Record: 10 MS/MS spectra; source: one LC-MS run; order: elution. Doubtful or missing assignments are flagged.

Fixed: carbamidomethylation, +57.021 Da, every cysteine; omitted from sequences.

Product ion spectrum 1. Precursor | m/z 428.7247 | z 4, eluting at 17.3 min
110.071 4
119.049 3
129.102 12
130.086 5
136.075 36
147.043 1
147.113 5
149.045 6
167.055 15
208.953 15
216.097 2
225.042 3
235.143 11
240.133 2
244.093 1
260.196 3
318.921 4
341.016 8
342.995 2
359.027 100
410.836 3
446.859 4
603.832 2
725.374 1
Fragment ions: {"110.071": "Imm-H", "129.102": "y1-H2O", "130.086": "y1-NH3", "136.075": "Imm-Y", "147.113": "y1", "235.143": "a2", "244.093": "int. EGG", "260.196": "y2", "603.832": "y11 2+", "725.374": "y13 2+"}
Best match: YVNEKEGGPNNHLLK 0.90

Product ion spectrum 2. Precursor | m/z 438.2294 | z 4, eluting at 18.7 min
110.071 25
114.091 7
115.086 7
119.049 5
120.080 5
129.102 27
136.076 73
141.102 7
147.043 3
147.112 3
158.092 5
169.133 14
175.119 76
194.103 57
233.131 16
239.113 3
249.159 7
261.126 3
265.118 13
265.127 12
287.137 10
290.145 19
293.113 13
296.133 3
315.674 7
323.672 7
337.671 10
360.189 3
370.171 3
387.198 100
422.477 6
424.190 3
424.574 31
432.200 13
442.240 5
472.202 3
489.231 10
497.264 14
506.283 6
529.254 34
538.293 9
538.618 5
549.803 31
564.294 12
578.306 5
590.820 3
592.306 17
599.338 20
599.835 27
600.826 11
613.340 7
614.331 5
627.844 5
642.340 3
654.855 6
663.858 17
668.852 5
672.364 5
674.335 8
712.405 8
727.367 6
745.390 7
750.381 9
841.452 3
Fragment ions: {"136.076": "Imm-Y", "158.092": "y1-NH3", "175.119": "y1", "194.103": "y3 2+", "233.131": "a2", "261.126": "b2", "265.118": "int. YE-CO", "290.145": "y2", "293.113": "int. YE", "360.189": "b3-CH4SO", "370.171": "y3-NH3", "387.198": "y3", "424.190": "b3", "442.240": "y8 2+", "489.231": "b4-CH4SO", "497.264": "y13 3+", "506.283": "y9 2+", "549.803": "y10 2+", "590.820": "y11-NH3 2+", "599.338": "y11 2+", "599.835": "y11 2+ isotope", "654.855": "y12-H2O 2+", "663.858": "y12 2+", "727.367": "y7", "745.390": "y13 2+"}
Best match: M[Oxidation]IYEVSKRPSGVPDR 0.99

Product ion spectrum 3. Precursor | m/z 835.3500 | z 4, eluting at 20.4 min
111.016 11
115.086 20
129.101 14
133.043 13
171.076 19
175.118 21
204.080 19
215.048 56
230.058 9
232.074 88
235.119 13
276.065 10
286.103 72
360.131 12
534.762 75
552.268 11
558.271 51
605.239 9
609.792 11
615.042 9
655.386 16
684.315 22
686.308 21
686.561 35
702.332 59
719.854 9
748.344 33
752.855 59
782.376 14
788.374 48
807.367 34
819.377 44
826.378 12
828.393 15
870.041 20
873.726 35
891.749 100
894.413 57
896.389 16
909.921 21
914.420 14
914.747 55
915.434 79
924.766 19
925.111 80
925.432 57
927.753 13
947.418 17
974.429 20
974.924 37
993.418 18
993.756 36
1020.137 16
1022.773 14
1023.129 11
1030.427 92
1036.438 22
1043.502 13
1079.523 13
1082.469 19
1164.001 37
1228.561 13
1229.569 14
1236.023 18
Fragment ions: {"133.043": "Imm-C(cam)", "175.118": "y1", "204.080": "a2", "232.074": "b2", "360.131": "b3", "558.271": "y16 3+", "609.792": "y11 2+", "655.386": "y7", "702.332": "y13 2+", "752.855": "y14 2+", "788.374": "y15 2+", "828.393": "y16-NH3 2+", "894.413": "y17 2+", "974.429": "y18 2+", "974.924": "y18 2+ isotope", "993.418": "y28 3+", "993.756": "y28 3+ isotope"}
Best match: ACQCNPHGSYGGTCDPATGQCSCRPGVGGLR as its M+1 isotope 0.85

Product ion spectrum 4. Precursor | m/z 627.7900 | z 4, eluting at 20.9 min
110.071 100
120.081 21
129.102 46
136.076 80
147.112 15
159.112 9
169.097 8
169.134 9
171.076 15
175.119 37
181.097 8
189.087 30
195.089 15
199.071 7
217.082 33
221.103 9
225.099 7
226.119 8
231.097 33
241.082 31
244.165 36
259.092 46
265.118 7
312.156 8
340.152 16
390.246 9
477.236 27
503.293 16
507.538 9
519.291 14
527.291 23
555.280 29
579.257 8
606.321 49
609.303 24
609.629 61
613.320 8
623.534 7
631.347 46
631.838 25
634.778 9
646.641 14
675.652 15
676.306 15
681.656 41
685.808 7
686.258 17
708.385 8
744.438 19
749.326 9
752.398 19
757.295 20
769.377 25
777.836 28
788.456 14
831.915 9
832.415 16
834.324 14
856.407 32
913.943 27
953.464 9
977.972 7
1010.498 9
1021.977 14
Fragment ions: {"110.071": "Imm-H", "120.081": "Imm-F", "136.076": "Imm-Y", "175.119": "y1", "195.089": "b2", "390.246": "y3", "477.236": "y8 2+", "519.291": "y4", "606.321": "y5", "634.778": "b12 2+", "676.306": "b13-H2O 2+", "686.258": "b7", "749.326": "b14 2+", "757.295": "b8", "769.377": "y6", "777.836": "b15 2+", "856.407": "y7", "953.464": "y8", "1010.498": "y9"}
Best match: HGESGSMAVFHQTQGPSYSESKR as its M+1 isotope 0.90

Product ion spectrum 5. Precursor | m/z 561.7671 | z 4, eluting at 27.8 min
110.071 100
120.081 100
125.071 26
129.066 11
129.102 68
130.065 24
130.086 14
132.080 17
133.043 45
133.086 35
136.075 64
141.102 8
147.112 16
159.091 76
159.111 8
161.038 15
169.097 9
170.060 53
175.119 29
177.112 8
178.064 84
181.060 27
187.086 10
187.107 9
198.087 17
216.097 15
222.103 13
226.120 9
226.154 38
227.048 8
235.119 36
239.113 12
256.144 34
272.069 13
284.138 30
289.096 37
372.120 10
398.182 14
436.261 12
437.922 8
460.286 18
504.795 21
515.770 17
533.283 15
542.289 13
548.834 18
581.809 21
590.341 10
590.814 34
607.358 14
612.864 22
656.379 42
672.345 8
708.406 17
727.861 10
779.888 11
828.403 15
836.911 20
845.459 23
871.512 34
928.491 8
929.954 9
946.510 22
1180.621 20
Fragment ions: {"110.071": "Imm-H", "120.081": "Imm-F", "133.043": "a1", "136.075": "Imm-Y", "159.091": "Imm-W", "175.119": "y1", "198.087": "int. SQ-H2O", "216.097": "int. SQ", "226.120": "int. QP", "235.119": "int. PH", "239.113": "int. HT", "256.144": "int. PW-CO", "272.069": "b2-NH3", "284.138": "int. PW", "289.096": "b2", "398.182": "int. PWN", "460.286": "y4", "533.283": "y9-H2O 2+", "542.289": "y9 2+", "581.809": "y10-H2O 2+", "590.814": "y10 2+", "607.358": "y5", "672.345": "y11 2+", "708.406": "y6", "727.861": "y12-NH3 2+", "779.888": "y13 2+", "828.403": "y14-NH3 2+", "836.911": "y14 2+", "845.459": "y7", "928.491": "y8-H2O", "929.954": "y15 2+", "946.510": "y8", "1180.621": "y10"}
Best match: CQPWNSQYPHTHTFTALR 0.99

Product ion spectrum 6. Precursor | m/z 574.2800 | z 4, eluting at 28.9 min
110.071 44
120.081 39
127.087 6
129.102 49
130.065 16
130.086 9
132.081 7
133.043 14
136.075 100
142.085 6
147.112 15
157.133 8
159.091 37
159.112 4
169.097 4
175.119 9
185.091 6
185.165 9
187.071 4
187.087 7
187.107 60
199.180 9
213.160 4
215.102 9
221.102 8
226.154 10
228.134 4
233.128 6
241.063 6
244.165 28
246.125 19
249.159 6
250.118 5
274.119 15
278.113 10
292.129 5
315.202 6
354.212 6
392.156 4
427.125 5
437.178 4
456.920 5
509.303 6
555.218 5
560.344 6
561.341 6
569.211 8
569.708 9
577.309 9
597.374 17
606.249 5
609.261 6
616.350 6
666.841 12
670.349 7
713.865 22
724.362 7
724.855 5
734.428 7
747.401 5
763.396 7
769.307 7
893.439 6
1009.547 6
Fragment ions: {"110.071": "Imm-H", "129.102": "y1-H2O", "130.086": "y1-NH3", "136.075": "Imm-Y", "147.112": "y1", "159.091": "Imm-W", "169.097": "int. AP", "187.107": "a2", "215.102": "b2", "226.154": "y2-H2O", "244.165": "y2", "246.125": "int. SW-CO", "250.118": "int. YN-CO", "274.119": "int. SW", "278.113": "int. YN", "292.129": "int. YQ", "315.202": "y3", "354.212": "int. PGKA", "392.156": "int. GGYN", "437.178": "int. SWY", "577.309": "y10 2+", "597.374": "y6", "606.249": "b6", "670.349": "y11 2+", "713.865": "y12 2+", "734.428": "y7", "763.396": "y13 2+", "769.307": "b7", "893.439": "y15-NH3 2+"}
Best match: DVGGYNYVSWYQQHPGKAPK 0.99

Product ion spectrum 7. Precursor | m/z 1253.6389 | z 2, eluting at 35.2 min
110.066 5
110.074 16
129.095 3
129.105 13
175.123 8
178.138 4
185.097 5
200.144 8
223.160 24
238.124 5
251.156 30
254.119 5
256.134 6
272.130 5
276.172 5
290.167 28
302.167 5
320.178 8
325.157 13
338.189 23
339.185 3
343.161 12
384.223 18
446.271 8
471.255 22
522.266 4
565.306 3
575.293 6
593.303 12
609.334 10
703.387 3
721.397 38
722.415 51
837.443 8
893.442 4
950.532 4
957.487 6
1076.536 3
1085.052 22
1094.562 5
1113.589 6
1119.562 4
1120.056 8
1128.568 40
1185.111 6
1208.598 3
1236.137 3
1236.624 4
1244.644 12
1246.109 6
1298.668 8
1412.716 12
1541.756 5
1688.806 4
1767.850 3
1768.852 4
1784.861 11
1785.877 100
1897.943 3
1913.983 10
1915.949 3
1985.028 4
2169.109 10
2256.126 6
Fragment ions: {"343.161": "int. SPSA", "384.223": "int. PSAK", "446.271": "y4", "522.266": "b5", "565.306": "a6", "575.293": "b6-H2O", "593.303": "b6", "609.334": "y5", "703.387": "b7-H2O", "721.397": "b7", "722.415": "y6", "837.443": "y7", "893.442": "y15 2+", "950.532": "y8", "957.487": "y16 2+", "1085.052": "y19 2+", "1094.562": "b10", "1113.589": "y9", "1119.562": "y20-H2O 2+", "1120.056": "y20-NH3 2+", "1128.568": "y20 2+", "1185.111": "y21 2+", "1208.598": "b11", "1244.644": "parent-H2O 2+", "1298.668": "y11", "1412.716": "y12", "1541.756": "y13", "1688.806": "y14", "1767.850": "b16-NH3", "1768.852": "y15-NH3", "1784.861": "b16", "1785.877": "y15", "1897.943": "b17", "1913.983": "y16", "1985.028": "y17", "2169.109": "y19", "2256.126": "y20"}
Best match: HISPSAKPFENGQYLDIYGITR 0.99

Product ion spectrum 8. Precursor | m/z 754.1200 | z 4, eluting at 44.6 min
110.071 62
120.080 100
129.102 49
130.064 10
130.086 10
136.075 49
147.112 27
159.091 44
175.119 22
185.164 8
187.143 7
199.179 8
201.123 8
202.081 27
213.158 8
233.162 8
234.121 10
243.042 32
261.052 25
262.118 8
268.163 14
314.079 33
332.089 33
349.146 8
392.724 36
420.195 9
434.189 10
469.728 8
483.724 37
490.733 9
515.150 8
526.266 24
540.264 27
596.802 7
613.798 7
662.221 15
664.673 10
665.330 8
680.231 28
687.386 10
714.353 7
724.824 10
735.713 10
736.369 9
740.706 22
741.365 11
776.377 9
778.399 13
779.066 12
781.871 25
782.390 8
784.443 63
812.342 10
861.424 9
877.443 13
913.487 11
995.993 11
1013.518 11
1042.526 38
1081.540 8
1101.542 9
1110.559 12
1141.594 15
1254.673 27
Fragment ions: {"110.071": "Imm-H", "120.080": "Imm-F", "129.102": "y1-H2O", "130.086": "y1-NH3", "147.112": "y1", "159.091": "Imm-W", "185.164": "int. VI-CO", "202.081": "int. SN", "213.158": "int. VI", "234.121": "int. NF-CO", "262.118": "int. NF", "349.146": "int. SNF", "392.724": "y6 2+", "687.386": "y5", "740.706": "y19 3+", "778.399": "y20 3+", "784.443": "y6", "913.487": "y7", "995.993": "y16 2+", "1042.526": "y8", "1101.542": "y19-H2O 2+", "1110.559": "y19 2+", "1141.594": "y9", "1254.673": "y10"}
Best match: CTASNFLGTATHDFHVIVEEPPRWTK 0.90

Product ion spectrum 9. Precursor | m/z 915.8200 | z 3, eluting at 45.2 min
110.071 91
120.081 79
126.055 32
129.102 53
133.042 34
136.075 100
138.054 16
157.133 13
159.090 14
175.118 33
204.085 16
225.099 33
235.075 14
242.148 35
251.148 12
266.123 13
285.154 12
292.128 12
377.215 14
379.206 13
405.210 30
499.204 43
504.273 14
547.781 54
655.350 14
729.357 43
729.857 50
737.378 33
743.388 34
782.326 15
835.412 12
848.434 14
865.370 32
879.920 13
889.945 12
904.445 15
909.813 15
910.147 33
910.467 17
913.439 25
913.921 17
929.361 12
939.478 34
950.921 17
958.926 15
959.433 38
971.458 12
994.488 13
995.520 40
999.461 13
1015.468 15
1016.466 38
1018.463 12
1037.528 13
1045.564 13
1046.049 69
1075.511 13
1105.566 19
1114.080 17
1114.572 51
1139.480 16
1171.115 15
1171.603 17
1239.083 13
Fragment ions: {"110.071": "Imm-H", "136.075": "Imm-Y", "157.133": "a2", "175.118": "y1", "242.148": "b3", "292.128": "int. AGY", "377.215": "a4", "379.206": "y6-H2O 2+", "405.210": "b4", "504.273": "y4", "547.781": "y9 2+", "655.350": "b6", "909.813": "parent-H2O 3+", "910.147": "parent-NH3 3+", "995.520": "y17 2+", "1037.528": "y8", "1046.049": "y18 2+", "1105.566": "y19-H2O 2+", "1114.572": "y19 2+", "1171.115": "y20 2+"}
Best match: LAGYLHTLVQNLVNN[Deamidated]GYVRDETVR 0.80

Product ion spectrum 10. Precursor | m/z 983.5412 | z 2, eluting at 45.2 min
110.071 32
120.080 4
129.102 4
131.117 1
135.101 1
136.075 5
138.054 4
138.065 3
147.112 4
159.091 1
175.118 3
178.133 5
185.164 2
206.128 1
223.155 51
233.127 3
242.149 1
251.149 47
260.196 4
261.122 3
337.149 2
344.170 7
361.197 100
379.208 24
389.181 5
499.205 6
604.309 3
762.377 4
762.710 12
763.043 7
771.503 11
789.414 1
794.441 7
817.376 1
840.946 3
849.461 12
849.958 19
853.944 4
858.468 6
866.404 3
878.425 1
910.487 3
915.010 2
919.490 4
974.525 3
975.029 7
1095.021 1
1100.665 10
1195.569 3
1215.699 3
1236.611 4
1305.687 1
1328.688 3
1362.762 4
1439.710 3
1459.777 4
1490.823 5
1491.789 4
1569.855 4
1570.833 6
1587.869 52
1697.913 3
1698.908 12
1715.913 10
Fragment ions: {"110.071": "Imm-H", "120.080": "Imm-F", "129.102": "y1-H2O", "147.112": "y1", "223.155": "a2", "242.149": "int. IQ", "251.149": "b2", "260.196": "y2", "361.197": "b3-H2O", "379.208": "b3", "771.503": "y6", "789.414": "b14 2+", "794.441": "y14 2+", "849.461": "y15-H2O 2+", "849.958": "y15-NH3 2+", "853.944": "b15 2+", "858.468": "y15 2+", "866.404": "b8", "910.487": "b16 2+", "915.010": "y16 2+", "974.525": "parent-H2O 2+", "975.029": "parent-NH3 2+", "1100.665": "y9", "1195.569": "b11", "1215.699": "y10", "1362.762": "y11", "1490.823": "y13", "1569.855": "y14-H2O", "1570.833": "y14-NH3", "1587.869": "y14", "1697.913": "y15-H2O", "1698.908": "y15-NH3", "1715.913": "y15"}
Best match: HIQPGAFDTLDRLLELK 0.99

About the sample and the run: The sample was prepared from Homo sapiens. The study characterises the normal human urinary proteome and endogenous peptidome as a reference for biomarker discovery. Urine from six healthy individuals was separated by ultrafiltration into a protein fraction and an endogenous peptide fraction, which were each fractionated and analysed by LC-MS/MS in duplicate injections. Sample details: material: urine; clinical group: healthy; extract: protein fraction (ultrafiltration retentate, digested); fraction: fraction 7-9; method: LC-MS/MS, Q Exactive. Fragmentation: HCD.